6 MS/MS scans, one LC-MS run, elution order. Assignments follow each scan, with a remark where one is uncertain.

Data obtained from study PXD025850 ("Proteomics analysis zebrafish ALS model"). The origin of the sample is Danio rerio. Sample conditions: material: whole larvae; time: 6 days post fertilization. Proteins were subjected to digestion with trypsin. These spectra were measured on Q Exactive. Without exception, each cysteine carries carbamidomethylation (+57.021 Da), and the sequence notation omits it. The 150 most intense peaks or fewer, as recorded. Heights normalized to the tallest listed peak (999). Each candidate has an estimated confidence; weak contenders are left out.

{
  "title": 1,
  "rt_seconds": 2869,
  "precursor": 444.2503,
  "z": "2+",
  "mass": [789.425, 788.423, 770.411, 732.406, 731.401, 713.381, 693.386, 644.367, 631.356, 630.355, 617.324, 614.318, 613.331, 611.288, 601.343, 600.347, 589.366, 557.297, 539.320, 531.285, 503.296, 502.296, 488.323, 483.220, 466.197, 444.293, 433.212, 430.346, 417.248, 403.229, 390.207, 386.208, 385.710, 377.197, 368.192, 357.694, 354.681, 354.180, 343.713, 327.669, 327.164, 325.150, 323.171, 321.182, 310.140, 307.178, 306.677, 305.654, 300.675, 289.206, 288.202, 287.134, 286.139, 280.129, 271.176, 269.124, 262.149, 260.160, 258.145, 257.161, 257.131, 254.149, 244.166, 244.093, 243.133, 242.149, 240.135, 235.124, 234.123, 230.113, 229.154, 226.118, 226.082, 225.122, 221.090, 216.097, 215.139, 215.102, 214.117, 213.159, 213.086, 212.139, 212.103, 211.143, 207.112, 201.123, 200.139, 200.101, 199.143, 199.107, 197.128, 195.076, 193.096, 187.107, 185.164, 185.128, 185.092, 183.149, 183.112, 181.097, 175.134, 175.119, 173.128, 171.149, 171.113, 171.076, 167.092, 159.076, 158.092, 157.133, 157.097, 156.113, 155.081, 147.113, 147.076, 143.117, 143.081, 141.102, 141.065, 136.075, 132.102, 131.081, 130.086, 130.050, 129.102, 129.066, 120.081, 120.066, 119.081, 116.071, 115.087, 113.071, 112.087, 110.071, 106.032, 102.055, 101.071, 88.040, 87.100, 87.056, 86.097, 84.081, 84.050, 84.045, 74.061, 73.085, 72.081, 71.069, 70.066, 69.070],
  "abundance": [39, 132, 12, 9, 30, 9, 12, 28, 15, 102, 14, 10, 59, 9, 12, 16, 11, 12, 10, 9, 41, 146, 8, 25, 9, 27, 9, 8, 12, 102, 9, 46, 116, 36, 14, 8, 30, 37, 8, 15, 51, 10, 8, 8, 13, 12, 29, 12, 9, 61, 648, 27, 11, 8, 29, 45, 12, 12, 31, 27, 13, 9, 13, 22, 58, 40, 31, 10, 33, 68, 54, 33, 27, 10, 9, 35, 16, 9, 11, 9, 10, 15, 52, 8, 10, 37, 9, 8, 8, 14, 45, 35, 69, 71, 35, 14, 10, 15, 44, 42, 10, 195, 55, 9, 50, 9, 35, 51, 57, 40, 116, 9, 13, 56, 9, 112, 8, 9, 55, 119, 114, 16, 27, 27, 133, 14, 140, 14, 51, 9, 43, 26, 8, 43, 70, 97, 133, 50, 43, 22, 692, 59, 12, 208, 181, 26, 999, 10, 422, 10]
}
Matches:
  VGTQVIDR (fair, 80%)
  VGTQVDIR (speculative, 15%)
The order of two neighbouring residues is in doubt.
Annotated peaks (first sequence): 175.119 [y1] | 403.229 [y3] | 502.296 [y4] | 630.355 [y5] | 731.401 [y6] | 788.423 [y7] | 157.097 [b2] | 258.145 [b3] | 713.381 [b7] | 158.092 [y1-NH3] | 613.331 [y5-NH3] | 306.677 [y5-H2O(2+)] | 357.694 [y6-NH3(2+)] | 770.411 [y7-H2O] | 385.710 [y7-H2O(2+)] | 240.135 [b3-H2O] | 368.192 [b4-H2O] | 129.102 [a2] | 131.081 [internal-GT-CO] | 141.065 [internal-GT-H2O] | 159.076 [internal-GT] | 185.164 [internal-VI-CO] | 212.103 [internal-TQ-H2O] | 213.159 [internal-VI] | 230.113 [internal-TQ] | 269.124 [internal-GTQ-H2O] | 287.134 [internal-GTQ] | 72.081 [immonium V] | 74.061 [immonium T] | 84.045 [immonium Q-NH3] | 86.097 [immonium L/I] | 88.040 [immonium D] | 101.071 [immonium Q] | 112.087 [immonium R-NH3] | 73.085 [immonium V+i] | 87.100 [immonium L/I+i] | 307.178 [y5-H2O(2+)+i] | 386.208 [y7-H2O(2+)+i] | 503.296 [y4+i] | 631.356 [y5+i] | 732.406 [y6+i] | 789.425 [y7+i]

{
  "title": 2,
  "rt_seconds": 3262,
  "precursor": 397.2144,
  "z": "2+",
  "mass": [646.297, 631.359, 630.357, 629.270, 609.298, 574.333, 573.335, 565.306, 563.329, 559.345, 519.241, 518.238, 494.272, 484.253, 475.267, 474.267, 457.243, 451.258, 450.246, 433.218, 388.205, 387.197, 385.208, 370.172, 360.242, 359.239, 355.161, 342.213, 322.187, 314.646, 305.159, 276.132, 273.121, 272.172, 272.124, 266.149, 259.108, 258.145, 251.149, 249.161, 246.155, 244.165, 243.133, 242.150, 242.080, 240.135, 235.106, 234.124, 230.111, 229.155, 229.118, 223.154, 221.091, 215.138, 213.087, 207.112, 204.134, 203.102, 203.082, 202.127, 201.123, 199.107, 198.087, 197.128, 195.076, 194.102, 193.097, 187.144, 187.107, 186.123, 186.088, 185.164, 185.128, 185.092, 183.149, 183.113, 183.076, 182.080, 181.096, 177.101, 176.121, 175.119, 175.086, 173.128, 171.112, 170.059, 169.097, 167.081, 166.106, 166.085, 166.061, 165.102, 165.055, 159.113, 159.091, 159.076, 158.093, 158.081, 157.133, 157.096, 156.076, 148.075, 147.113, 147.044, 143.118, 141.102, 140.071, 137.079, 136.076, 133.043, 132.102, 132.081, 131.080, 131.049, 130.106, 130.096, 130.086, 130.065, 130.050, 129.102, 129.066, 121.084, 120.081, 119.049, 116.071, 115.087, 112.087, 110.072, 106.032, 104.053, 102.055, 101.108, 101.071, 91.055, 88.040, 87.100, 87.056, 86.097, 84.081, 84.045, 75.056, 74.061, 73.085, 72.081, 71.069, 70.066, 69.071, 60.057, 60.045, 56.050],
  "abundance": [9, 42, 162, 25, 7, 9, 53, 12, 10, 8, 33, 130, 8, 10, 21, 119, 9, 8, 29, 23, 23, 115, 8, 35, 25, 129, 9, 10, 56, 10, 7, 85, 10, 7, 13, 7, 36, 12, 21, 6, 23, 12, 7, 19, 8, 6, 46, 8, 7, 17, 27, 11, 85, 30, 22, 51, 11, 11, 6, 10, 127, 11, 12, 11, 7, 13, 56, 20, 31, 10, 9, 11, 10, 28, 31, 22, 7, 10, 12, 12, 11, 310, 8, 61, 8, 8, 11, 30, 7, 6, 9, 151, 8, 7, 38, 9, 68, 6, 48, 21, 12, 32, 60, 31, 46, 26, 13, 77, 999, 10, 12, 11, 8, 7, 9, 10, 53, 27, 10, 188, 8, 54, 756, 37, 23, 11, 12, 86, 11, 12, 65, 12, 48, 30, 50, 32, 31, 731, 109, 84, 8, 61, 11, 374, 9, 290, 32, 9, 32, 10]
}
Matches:
  YGVDLAR (good, 95%)
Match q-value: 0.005
Annotated peaks: 175.119 [y1] | 246.155 [y2] | 359.239 [y3] | 474.267 [y4] | 573.335 [y5] | 630.357 [y6] | 221.091 [b2] | 158.093 [y1-NH3] | 342.213 [y3-NH3] | 457.243 [y4-NH3] | 203.082 [b2-H2O] | 193.097 [a2] | 129.102 [internal-GV-CO] | 157.096 [internal-GV] | 157.133 [internal-LA-CO] | 185.128 [internal-LA] | 201.123 [internal-DL-CO] | 229.118 [internal-DL] | 272.124 [internal-GVD] | 385.208 [internal-GVDL] | 72.081 [immonium V] | 86.097 [immonium L/I] | 88.040 [immonium D] | 112.087 [immonium R-NH3] | 136.076 [immonium Y] | 73.085 [immonium V+i] | 87.100 [immonium L/I+i] | 137.079 [immonium Y+i] | 176.121 [y1+i] | 194.102 [a2+i] | 202.127 [internal-DL-CO+i] | 360.242 [y3+i] | 475.267 [y4+i] | 574.333 [y5+i] | 631.359 [y6+i]

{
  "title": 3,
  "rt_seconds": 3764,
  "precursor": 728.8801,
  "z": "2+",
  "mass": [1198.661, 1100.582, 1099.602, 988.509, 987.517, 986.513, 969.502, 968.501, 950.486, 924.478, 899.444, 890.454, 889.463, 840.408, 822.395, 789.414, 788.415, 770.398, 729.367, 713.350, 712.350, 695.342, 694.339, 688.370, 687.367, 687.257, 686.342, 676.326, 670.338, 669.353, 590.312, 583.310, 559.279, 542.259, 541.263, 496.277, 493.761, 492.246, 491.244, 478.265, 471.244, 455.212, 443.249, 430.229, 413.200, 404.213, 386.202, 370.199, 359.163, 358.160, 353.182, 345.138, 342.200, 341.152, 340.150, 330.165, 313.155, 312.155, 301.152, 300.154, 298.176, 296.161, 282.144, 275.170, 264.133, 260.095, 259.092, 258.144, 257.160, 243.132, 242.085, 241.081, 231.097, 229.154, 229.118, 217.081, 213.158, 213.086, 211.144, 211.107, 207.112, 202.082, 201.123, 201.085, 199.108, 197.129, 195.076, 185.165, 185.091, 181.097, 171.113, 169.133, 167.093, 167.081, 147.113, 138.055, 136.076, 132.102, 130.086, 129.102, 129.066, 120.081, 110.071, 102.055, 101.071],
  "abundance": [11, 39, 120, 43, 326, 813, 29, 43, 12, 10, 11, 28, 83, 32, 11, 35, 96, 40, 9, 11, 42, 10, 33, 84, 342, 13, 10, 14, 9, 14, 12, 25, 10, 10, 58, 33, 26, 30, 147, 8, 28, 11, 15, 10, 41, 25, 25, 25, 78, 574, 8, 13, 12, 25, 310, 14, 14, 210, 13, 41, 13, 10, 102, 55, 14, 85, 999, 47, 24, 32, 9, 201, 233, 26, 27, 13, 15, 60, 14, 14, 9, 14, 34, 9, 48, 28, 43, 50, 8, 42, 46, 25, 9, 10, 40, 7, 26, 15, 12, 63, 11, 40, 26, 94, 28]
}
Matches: unidentified

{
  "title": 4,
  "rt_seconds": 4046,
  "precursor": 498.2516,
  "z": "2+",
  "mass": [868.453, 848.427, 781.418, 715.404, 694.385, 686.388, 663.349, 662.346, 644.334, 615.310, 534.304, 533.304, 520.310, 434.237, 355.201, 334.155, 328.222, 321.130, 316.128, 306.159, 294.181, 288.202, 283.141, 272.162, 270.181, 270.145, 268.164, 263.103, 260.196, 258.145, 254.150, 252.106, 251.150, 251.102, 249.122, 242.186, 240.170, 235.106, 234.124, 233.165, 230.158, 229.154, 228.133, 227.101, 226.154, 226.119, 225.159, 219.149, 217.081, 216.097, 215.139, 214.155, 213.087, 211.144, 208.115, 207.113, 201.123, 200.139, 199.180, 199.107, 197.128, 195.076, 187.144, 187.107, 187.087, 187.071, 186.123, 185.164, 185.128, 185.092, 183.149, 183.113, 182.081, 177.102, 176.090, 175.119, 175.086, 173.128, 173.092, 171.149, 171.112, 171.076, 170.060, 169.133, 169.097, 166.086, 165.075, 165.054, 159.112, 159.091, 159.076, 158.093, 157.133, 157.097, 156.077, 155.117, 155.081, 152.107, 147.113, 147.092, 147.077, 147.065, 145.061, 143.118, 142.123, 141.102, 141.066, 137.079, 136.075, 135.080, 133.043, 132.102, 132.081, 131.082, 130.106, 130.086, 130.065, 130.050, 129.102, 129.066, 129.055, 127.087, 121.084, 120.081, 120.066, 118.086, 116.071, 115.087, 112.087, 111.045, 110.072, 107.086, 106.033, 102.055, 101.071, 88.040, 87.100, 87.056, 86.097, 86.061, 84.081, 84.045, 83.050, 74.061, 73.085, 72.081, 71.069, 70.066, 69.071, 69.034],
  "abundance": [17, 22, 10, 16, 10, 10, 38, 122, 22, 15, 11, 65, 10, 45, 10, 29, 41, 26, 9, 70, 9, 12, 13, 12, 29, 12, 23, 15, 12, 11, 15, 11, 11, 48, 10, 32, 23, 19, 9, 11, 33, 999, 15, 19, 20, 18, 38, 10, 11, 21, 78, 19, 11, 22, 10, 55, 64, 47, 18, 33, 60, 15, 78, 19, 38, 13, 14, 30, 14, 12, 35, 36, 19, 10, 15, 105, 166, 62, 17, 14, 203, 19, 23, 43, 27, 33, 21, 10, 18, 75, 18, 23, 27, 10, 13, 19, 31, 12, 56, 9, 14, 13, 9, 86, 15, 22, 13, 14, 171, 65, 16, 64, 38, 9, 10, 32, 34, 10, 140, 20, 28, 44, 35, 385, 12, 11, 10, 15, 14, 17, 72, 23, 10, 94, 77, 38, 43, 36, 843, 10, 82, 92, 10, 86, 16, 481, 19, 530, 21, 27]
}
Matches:
  FWEVSTAR (fair, 80%)
  another sequence or form (speculative, 20%)
Annotated peaks: 175.119 [y1] | 434.237 [y4] | 533.304 [y5] | 662.346 [y6] | 848.427 [y7] | 334.155 [b2] | 158.093 [y1-NH3] | 644.334 [y6-H2O] | 306.159 [a2] | 72.081 [immonium V] | 74.061 [immonium T] | 84.045 [immonium E-H2O] | 102.055 [immonium E] | 112.087 [immonium R-NH3] | 120.081 [immonium F] | 159.091 [immonium W] | 73.085 [immonium V+i] | 121.084 [immonium F+i] | 534.304 [y5+i] | 663.349 [y6+i]

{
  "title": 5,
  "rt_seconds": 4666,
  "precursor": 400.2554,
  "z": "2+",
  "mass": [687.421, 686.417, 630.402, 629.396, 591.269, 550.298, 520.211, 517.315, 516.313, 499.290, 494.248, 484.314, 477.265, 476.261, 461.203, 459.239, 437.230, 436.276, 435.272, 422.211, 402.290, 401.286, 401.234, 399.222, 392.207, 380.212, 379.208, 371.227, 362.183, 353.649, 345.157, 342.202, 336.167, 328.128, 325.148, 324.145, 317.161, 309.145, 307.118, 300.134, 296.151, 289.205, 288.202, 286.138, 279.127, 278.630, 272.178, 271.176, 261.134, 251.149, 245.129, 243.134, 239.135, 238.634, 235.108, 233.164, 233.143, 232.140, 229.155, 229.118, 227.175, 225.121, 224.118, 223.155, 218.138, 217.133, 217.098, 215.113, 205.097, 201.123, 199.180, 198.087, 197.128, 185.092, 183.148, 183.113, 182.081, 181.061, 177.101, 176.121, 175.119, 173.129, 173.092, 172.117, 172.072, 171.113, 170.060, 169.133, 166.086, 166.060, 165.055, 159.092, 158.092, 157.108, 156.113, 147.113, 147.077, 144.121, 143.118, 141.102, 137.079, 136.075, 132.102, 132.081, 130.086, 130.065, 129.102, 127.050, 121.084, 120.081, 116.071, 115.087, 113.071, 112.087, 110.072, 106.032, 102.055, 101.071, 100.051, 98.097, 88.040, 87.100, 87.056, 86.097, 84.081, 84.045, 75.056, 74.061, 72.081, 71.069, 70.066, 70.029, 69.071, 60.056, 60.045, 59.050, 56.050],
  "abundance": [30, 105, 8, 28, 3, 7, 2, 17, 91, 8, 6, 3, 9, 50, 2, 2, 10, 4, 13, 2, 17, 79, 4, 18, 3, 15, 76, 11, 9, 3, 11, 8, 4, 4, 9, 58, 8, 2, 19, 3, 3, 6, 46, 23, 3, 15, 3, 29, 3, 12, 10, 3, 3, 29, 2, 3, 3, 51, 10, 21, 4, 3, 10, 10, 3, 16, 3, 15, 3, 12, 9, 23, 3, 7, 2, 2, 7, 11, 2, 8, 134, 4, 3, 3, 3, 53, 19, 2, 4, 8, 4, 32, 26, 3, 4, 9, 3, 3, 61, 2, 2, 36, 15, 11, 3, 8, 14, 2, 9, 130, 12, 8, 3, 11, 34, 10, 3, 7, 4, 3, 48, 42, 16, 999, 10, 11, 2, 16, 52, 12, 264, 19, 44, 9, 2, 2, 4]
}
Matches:
  IGIDIIR (fair, 80%)
  another sequence or form (speculative, 20%)
Annotated peaks: 175.119 [y1] | 288.202 [y2] | 516.313 [y4] | 629.396 [y5] | 686.417 [y6] | 171.113 [b2] | 157.108 [y1-H2O] | 158.092 [y1-NH3] | 271.176 [y2-NH3] | 499.290 [y4-NH3] | 143.118 [a2] | 199.180 [internal-II-CO] | 201.123 [internal-ID-CO] | 227.175 [internal-II] | 229.118 [internal-ID] | 286.138 [internal-GID] | 342.202 [internal-IDI] | 399.222 [internal-GIDI] | 86.097 [immonium L/I] | 88.040 [immonium D] | 112.087 [immonium R-NH3] | 87.100 [immonium L/I+i] | 144.121 [a2+i] | 172.117 [b2+i] | 176.121 [y1+i] | 272.178 [y2-NH3+i] | 289.205 [y2+i] | 517.315 [y4+i] | 630.402 [y5+i] | 687.421 [y6+i]

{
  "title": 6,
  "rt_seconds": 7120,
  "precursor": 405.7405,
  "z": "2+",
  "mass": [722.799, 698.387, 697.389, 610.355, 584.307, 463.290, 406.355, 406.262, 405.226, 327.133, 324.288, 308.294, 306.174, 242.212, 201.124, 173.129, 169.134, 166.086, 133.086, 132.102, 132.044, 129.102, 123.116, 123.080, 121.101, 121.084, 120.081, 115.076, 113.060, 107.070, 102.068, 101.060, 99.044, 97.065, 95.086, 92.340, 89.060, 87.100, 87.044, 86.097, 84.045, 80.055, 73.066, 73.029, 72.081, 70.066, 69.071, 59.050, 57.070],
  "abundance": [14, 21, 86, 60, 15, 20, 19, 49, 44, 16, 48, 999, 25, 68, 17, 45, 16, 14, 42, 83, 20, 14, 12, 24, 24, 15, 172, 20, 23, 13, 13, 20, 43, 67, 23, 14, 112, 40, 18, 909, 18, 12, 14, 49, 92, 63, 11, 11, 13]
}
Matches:
  ISFTSKK (speculative, 35%)
  another sequence or form (fair, 65%)
Annotated peaks: 463.290 [y4] | 610.355 [y5] | 697.389 [y6] | 201.124 [b2] | 129.102 [y1-H2O] | 173.129 [a2] | 86.097 [immonium L/I] | 120.081 [immonium F] | 87.100 [immonium L/I+i] | 121.084 [immonium F+i] | 698.387 [y6+i]